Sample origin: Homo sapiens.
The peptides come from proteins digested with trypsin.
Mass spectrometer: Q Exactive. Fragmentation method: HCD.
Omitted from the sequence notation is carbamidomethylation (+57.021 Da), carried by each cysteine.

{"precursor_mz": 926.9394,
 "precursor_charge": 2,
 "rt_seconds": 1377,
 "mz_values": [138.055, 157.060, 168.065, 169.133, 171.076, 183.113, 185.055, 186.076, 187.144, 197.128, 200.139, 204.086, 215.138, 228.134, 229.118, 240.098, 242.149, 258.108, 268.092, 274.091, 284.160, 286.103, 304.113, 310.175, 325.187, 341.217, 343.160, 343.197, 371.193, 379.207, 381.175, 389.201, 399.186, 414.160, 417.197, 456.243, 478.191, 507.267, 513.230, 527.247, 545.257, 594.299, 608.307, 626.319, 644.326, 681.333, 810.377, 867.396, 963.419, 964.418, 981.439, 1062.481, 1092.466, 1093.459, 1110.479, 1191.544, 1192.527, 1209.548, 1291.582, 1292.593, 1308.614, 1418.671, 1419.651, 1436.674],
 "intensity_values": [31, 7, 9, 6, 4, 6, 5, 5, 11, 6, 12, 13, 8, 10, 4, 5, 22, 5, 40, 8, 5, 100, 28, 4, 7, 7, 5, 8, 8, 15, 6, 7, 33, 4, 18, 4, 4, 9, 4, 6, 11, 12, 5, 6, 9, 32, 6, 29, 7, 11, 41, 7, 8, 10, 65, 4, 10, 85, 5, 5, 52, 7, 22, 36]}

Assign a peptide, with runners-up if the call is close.
DSTIQVVENGESSQGRF
Posterior probability: 99%

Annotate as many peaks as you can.
185.06 [b2-H2O], 187.14 [internal TI-CO], 197.13 [internal TI-H2O], 200.14 [internal QV-CO], 215.14 [internal TI], 228.13 [internal QV], 229.12 [internal VE], 242.15 [internal IQ], 286.10 [b3-H2O], 304.11 [b3], 325.19 [internal TIQ-H2O], 341.22 [internal IQV], 343.16 [internal VEN], 343.20 [internal TIQ], 379.21 [y3], 389.20 [a4], 399.19 [b4-H2O], 417.20 [b4], 456.24 [internal QVVE], 507.27 [y4], 527.25 [b5-H2O], 545.26 [b5], 594.30 [y5], 626.32 [b6-H2O], 644.33 [b6], 681.33 [y6], 810.38 [y7], 867.40 [y8], 963.42 [y9-H2O], 964.42 [y9-NH3], 981.44 [y9], 1092.47 [y10-H2O], 1093.46 [y10-NH3], 1110.48 [y10], 1191.54 [y11-H2O], 1192.53 [y11-NH3], 1209.55 [y11], 1291.58 [y12-NH3], 1292.59 [y12-NH3 13C], 1308.61 [y12], 1418.67 [y13-H2O], 1419.65 [y13-NH3], 1436.67 [y13]

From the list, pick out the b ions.
b3, b4, b5 and b6.

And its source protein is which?
Uromodulin (UMOD, P07911), residues 532 to 548.

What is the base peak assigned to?
That peak, m/z 286.103, is b3-H2O: the first 3 residues (DST), charge 1+ after loss of water.